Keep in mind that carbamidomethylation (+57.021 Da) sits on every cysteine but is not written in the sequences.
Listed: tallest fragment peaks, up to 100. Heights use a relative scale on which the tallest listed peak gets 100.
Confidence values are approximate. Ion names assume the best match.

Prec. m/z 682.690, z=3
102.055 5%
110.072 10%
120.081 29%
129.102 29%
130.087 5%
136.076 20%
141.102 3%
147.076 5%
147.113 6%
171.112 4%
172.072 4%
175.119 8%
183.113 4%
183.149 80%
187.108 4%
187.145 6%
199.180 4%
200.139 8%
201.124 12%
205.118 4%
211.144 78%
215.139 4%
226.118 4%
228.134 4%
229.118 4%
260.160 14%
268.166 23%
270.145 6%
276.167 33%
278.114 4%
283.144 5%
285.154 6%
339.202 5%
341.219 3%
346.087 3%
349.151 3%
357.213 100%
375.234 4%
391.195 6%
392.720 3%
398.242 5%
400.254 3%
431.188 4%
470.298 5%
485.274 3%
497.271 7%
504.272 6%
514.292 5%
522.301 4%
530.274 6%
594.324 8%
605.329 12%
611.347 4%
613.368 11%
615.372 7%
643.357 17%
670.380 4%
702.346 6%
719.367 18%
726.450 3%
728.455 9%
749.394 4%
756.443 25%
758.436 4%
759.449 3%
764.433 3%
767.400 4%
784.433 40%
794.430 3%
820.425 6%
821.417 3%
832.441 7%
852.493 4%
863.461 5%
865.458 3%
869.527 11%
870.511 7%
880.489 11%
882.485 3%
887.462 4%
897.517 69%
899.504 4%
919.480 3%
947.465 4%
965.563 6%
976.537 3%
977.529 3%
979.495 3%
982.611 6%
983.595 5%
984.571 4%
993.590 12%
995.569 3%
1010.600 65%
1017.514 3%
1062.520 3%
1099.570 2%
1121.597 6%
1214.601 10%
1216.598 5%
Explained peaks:
- 276.167: y2
- 756.443: b6
- 719.367: y6
- 643.357: b5
- 605.329: y5
- 869.527: b7
- 1214.601: b10
- 175.119: y1
- 832.441: y7
- 504.272: y4
- 530.274: b4
- 391.195: y3
- 702.346: y12(2+)
- 102.055: immonium E
- 852.493: b7-NH3
- 984.571: b8
- 947.465: y8
- 1062.520: y9
- 1099.570: b9
Assignment: LREMILIDDDLNTIDTR (confident)
Modified residues: none
Calculated monoisotopic mass: 2045.0463 Da
Matched intensity: 17%
Backbone bonds with an ion: 13 of 16
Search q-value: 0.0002
Protein: precorrin-2 dehydrogenase (MET8, Q5ADR1)
Position in protein: 208-224
Protein's organism: Candida albicans
Measured neutral mass: 2045.048 Da
Order taken from the database: L1-M4

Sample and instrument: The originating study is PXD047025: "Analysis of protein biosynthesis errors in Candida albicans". Organism: Candida albicans. The study develops mass spectrometry and bioinformatics pipelines to detect low-level amino acid misincorporation across the Candida albicans proteome. It compares a wild-type strain with an engineered strain that misincorporates leucine at high levels at CUG codons. Each lysate was split into 8 gel fractions, and the fractions were reinjected using exclusion lists. Experimental condition: strain: T0; genotype: wild type; material: cells; medium: YPD; time: exponential phase (OD 1.0-1.5). The enzyme used for digestion was trypsin. The instrument used was Q Exactive.